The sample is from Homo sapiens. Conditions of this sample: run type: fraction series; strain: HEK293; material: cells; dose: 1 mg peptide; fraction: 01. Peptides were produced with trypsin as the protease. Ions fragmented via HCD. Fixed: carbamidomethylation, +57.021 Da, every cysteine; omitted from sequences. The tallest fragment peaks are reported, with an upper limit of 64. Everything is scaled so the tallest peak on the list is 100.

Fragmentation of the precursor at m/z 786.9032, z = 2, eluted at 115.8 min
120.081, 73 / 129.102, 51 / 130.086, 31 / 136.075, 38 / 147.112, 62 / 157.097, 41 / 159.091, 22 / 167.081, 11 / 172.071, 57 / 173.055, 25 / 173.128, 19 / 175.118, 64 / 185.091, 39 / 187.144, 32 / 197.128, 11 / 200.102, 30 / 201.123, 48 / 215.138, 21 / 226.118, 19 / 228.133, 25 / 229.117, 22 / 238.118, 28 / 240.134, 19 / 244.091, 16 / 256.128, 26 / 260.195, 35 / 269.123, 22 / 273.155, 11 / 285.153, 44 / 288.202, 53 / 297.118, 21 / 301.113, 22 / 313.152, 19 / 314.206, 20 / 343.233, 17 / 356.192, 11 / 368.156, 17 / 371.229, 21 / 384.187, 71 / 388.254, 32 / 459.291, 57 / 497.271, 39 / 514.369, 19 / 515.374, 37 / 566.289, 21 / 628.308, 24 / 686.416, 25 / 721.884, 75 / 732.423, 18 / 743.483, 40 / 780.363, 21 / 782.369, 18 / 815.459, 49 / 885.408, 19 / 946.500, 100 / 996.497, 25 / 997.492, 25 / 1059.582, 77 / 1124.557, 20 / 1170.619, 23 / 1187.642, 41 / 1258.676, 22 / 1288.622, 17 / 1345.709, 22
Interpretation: [Carbamyl]-SPSAQLMEQVAQLK
Confidence: 99%
Modified residues: carbamylation on the N-terminus
Calculated monoisotopic mass: 1571.7977 Da
Precursor error: -3.7 ppm
Neutral mass: 1571.792 Da
Interpreted peaks:
m/z 129.102: y1-H2O
m/z 130.086: y1-NH3
m/z 147.112: y1
m/z 200.102: a2
m/z 238.118: internal-PSA-H2O
m/z 256.128: internal-PSA
m/z 260.195: y2
m/z 297.118: b3-H2O
m/z 368.156: b4-H2O
m/z 371.229: y3-NH3
m/z 384.187: internal-PSAQ
m/z 388.254: y3
m/z 459.291: y4
m/z 497.271: internal-PSAQL
m/z 628.308: internal-PSAQLM
m/z 686.416: y6
m/z 721.884: y13^2
m/z 815.459: y7
m/z 946.500: y8
m/z 1059.582: y9
m/z 1170.619: y10-NH3
m/z 1187.642: y10
m/z 1258.676: y11
m/z 1345.709: y12